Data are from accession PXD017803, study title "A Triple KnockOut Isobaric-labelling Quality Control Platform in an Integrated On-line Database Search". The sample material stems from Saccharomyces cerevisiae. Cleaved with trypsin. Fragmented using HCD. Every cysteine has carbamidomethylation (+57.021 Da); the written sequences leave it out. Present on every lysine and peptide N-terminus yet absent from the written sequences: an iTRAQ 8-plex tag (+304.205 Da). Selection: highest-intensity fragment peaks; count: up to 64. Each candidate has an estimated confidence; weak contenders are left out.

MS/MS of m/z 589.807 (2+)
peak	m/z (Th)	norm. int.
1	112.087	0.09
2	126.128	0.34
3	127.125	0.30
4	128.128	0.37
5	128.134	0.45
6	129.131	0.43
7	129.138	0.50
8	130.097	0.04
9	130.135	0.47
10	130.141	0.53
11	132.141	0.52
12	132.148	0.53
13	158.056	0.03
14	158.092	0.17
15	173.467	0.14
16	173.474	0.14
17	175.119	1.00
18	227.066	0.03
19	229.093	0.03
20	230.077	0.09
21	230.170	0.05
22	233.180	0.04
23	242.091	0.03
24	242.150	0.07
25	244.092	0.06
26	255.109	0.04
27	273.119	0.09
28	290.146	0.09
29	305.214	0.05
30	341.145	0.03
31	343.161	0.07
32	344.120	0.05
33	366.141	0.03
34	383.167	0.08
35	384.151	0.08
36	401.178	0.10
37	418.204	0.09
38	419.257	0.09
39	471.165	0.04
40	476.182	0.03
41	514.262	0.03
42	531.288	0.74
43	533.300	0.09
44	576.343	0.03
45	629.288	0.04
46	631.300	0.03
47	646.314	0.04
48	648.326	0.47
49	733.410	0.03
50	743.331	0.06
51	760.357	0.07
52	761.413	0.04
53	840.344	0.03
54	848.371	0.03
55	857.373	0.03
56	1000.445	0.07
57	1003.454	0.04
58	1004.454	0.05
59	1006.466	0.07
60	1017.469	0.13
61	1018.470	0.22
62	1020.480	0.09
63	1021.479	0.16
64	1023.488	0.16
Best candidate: NNDIQDR
Match confidence: 99%
Mods: only the fixed ones
Monoisotopic mass: 1177.5994 Da
Intensity explained: 34%
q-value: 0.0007
Protein match: Lanosterol 14-alpha demethylase CYP51 (ERG11, P10614)
Protein positions: 275-281
Organism: Saccharomyces cerevisiae
Stretches of unproven order: none
Assigned peaks:
112.087: Imm-R-17
158.092: y1-17
175.119: y1
273.119: y2-17
290.146: y2
305.214: intact tag
343.161: internal NDI
401.178: y3-17
418.204: y3
419.257: b1
514.262: y4-17
531.288: y4
533.300: b2
629.288: y5-17
631.300: b3-17
646.314: y5
648.326: b3
733.410: a4
743.331: y6-17
760.357: y6
761.413: b4